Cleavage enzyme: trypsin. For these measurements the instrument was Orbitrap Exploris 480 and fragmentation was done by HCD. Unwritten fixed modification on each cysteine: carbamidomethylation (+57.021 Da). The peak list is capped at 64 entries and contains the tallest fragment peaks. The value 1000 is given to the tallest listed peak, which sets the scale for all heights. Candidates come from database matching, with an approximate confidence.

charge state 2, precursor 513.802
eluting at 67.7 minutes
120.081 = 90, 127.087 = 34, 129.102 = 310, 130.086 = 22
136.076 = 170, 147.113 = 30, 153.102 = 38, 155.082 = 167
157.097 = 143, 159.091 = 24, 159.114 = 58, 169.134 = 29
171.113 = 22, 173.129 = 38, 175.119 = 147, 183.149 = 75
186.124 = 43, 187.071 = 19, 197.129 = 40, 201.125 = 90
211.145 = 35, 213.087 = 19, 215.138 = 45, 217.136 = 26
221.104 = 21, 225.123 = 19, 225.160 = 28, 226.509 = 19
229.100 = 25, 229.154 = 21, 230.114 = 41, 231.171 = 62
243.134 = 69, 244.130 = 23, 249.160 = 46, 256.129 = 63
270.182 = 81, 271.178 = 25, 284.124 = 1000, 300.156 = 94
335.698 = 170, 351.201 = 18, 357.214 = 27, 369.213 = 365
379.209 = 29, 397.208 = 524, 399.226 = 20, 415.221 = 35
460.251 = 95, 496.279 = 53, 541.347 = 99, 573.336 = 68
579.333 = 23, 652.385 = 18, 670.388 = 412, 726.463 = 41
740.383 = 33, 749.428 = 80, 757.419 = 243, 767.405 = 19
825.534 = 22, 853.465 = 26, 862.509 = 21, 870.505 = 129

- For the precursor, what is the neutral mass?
  Multiplying (m/z − 1.00728) by 2 gives a neutral mass of 1025.589 Da.

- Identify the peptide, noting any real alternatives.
  GVLSPLGIDR, probability 0.99

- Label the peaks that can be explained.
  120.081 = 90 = n/a, 127.087 = 34 = n/a, 129.102 = 310 = a2, 130.086 = 22 = n/a
136.076 = 170 = n/a, 147.113 = 30 = n/a, 153.102 = 38 = n/a, 155.082 = 167 = n/a
157.097 = 143 = b2, 159.091 = 24 = n/a, 159.114 = 58 = n/a, 169.134 = 29 = n/a
171.113 = 22 = n/a, 173.129 = 38 = n/a, 175.119 = 147 = y1, 183.149 = 75 = n/a
186.124 = 43 = n/a, 187.071 = 19 = n/a, 197.129 = 40 = n/a, 201.125 = 90 = n/a
211.145 = 35 = n/a, 213.087 = 19 = n/a, 215.138 = 45 = n/a, 217.136 = 26 = n/a
221.104 = 21 = n/a, 225.123 = 19 = n/a, 225.160 = 28 = n/a, 226.509 = 19 = n/a
229.100 = 25 = n/a, 229.154 = 21 = n/a, 230.114 = 41 = n/a, 231.171 = 62 = n/a
243.134 = 69 = n/a, 244.130 = 23 = n/a, 249.160 = 46 = n/a, 256.129 = 63 = n/a
270.182 = 81 = b3, 271.178 = 25 = n/a, 284.124 = 1000 = n/a, 300.156 = 94 = n/a
335.698 = 170 = y6^2, 351.201 = 18 = n/a, 357.214 = 27 = b4, 369.213 = 365 = n/a
379.209 = 29 = n/a, 397.208 = 524 = n/a, 399.226 = 20 = internal LGID, 415.221 = 35 = n/a
460.251 = 95 = y4, 496.279 = 53 = internal PLGID, 541.347 = 99 = n/a, 573.336 = 68 = y5
579.333 = 23 = n/a, 652.385 = 18 = n/a, 670.388 = 412 = y6, 726.463 = 41 = n/a
740.383 = 33 = n/a, 749.428 = 80 = n/a, 757.419 = 243 = y7, 767.405 = 19 = n/a
825.534 = 22 = n/a, 853.465 = 26 = n/a, 862.509 = 21 = n/a, 870.505 = 129 = y8

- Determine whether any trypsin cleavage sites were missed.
  No site was missed.